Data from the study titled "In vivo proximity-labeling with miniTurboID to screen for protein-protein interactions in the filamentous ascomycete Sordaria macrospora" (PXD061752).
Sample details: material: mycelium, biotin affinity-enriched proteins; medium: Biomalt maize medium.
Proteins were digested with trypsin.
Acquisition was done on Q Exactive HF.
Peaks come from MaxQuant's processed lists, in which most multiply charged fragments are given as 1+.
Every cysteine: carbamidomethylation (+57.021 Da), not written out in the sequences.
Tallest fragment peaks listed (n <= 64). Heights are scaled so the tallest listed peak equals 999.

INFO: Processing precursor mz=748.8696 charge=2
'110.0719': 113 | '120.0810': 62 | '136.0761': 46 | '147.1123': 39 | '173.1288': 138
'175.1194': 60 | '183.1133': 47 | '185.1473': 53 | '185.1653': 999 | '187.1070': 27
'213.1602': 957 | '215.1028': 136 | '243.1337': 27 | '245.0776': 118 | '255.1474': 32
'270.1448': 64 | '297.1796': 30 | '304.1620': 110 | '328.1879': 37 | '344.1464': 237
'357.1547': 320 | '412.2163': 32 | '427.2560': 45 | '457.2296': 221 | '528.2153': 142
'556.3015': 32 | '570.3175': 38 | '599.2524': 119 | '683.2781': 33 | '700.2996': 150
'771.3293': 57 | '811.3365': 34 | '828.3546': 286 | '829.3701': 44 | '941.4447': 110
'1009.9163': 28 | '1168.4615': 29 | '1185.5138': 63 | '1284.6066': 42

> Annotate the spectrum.
110.0719 -> imm(H), 185.1653 -> a(2), 187.1070 -> int(VD-CO), 213.1602 -> b(2), 215.1028 -> int(VD), 243.1337 -> int(EL), 245.0776 -> int(DE), 328.1879 -> int(LVD), 344.1464 -> int(VDE), 357.1547 -> y(3), 427.2560 -> b(4), 457.2296 -> int(LVDE), 528.2153 -> y(5), 556.3015 -> b(5), 599.2524 -> y(6), 683.2781 -> y(7)-NH3, 700.2996 -> y(7), 771.3293 -> y(8), 811.3365 -> y(9)-NH3, 828.3546 -> y(9), 941.4447 -> y(10), 1185.5138 -> y(12)

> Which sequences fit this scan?
VLVDELGATAGNHSN
P(correct): 99%

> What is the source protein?
Importin N-terminal domain-containing protein (SMACR_04697, A0A8S8ZN91), residues 917 to 931.